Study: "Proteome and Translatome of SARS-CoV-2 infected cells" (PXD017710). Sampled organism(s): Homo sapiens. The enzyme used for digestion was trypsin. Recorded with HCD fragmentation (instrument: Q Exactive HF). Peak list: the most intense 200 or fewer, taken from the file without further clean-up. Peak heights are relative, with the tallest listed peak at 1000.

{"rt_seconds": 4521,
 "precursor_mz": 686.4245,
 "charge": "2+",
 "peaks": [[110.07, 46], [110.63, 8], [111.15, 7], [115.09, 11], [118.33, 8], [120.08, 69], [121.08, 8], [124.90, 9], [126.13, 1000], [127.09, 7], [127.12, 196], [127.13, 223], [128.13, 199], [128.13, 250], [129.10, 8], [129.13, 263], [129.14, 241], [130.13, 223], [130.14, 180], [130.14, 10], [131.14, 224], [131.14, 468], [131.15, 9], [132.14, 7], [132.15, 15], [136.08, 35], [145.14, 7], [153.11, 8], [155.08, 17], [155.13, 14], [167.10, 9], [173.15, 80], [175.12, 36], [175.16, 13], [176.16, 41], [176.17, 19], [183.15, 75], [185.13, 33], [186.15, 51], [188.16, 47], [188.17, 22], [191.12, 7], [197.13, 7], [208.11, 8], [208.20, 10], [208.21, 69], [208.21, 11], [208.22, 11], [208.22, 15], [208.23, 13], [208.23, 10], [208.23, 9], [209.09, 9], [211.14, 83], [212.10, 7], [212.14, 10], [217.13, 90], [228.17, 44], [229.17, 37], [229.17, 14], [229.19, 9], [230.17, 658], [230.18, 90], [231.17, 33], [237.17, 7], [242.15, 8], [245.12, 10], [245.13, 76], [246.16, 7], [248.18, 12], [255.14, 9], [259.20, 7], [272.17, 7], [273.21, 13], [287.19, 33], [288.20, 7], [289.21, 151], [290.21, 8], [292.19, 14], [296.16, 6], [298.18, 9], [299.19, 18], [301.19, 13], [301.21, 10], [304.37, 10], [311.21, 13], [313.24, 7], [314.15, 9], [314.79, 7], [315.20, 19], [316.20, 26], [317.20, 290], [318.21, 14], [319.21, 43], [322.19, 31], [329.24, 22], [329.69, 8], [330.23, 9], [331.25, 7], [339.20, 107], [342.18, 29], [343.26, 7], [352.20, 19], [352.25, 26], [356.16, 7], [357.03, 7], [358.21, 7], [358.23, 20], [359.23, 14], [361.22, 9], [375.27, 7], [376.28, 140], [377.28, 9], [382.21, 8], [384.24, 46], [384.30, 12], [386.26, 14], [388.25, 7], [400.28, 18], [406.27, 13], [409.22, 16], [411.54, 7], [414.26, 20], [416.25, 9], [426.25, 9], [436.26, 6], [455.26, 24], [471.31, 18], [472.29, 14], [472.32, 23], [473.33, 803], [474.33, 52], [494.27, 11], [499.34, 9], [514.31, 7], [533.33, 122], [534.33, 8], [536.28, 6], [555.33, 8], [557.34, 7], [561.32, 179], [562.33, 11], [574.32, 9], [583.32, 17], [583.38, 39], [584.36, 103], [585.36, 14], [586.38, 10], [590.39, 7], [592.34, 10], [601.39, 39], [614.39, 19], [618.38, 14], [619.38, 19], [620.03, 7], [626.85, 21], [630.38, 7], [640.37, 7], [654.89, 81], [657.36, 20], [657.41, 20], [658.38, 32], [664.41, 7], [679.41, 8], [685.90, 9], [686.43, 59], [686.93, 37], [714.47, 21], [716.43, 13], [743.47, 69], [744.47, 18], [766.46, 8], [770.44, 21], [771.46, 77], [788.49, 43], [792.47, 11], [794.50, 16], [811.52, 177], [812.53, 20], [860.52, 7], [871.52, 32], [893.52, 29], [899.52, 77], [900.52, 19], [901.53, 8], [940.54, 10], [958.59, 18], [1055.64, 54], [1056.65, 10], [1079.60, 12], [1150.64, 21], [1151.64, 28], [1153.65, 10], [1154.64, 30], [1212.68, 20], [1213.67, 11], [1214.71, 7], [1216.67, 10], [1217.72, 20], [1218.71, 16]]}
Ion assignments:
  376.28 y(1) +K(tmt)
  473.33 y(2) +P
  601.39 y(3) +Q
  714.47 y(4) +L
  811.52 y(5) +P
  406.27 y(5)²⁺
  958.59 y(6) +F
  1055.64 y(7) +P
  317.20 b(1) +(tmt)-S
  414.26 b(2) +P
  561.32 b(3) +F
  658.38 b(4) +P
  771.46 b(5) +L
  899.52 b(6) +Q
  583.38 y(3)-H2O
  584.36 y(3)-NH3
  794.50 y(5)-NH3
  289.21 a(1)
  386.26 a(2)
  533.33 a(3)
  630.38 a(4)
  743.47 a(5)
  871.52 a(6)
  686.43 prec²⁺
  183.15 int. PL-CO
  211.14 int. PL
  217.13 int. PF-CO
  242.15 int. LQ
  245.13 int. PF
  339.20 int. PLQ
  342.18 int. PFP
  358.21 int. FPL
  436.26 int. PLQP
  455.26 int. PFPL
  583.32 int. PFPLQ
  120.08 Imm-F
  230.17 intact tag
  126.13 reporter
  127.12 reporter
  127.13 reporter
  128.13 reporter
  128.13 reporter
  129.13 reporter
  129.14 reporter
  130.13 reporter
  130.14 reporter
  130.14 reporter
  131.14 reporter
  131.14 reporter
  131.15 reporter
  121.08 Imm-F iso1
  132.14 reporter iso1
  132.15 reporter iso1
  231.17 intact tag iso1
  290.21 a(1) iso1
  377.28 y(1) iso1
  474.33 y(2) iso1
  534.33 a(3) iso1
  562.33 b(3) iso1
  585.36 y(3)-NH3 iso1
  686.93 prec²⁺ iso1
  744.47 a(5) iso1
  812.53 y(5) iso1
  900.52 b(6) iso1
  901.53 b(6) iso2
  1056.65 y(7) iso1
Peptide: (tmt)-SPFPLQPK(tmt) 0.99
Molecular formula: C60[13C]8H108N12[15N]2O15 | Mass error: +1.2 ppm | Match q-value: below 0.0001 | Protein: Integrator complex subunit 14 (INTS14, Q96SY0) | Position in protein: 387-394